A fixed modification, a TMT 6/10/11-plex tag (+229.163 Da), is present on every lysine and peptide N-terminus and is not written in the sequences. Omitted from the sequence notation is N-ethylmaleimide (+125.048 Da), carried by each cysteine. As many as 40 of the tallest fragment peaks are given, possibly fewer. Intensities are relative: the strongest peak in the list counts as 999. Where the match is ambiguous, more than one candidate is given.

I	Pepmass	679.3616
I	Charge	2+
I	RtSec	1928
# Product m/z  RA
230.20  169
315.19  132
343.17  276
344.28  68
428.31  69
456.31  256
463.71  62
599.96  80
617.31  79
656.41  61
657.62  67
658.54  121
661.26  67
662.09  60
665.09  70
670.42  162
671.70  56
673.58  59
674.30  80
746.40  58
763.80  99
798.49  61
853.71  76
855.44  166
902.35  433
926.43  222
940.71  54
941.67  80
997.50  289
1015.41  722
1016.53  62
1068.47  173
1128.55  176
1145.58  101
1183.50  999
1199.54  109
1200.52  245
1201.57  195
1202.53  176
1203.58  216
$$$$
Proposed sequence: LLCGGGAAADR, 99%
Mods: only the fixed ones | Formula: C54[13C]4H97N16[15N]O18S | Mass error: +4.7 ppm | Cleavages seen: 10 of 10 | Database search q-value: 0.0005 | From protein: Aldehyde dehydrogenase, mitochondrial (Aldh2, P47738) | Measured neutral mass: 1356.709 Da
Fragment annotation:
315.19 a1
343.17 b1
428.31 a2
456.31 b2
617.31 y7
656.41 a3
670.42 precursor-H2O^2
674.30 y8
798.49 b5
855.44 b6
902.35 y9
926.43 b7
997.50 b8
1015.41 y10
1016.53 y10 iso1
1068.47 b9
1183.50 b10

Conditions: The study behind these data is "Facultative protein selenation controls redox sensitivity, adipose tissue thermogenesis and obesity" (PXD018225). The sample is from Mus musculus. For digestion, trypsin was used. MS/MS on LTQ Orbitrap Velos, fragmentation by CID. Expect fragment mass errors of up to 0.5 m/z.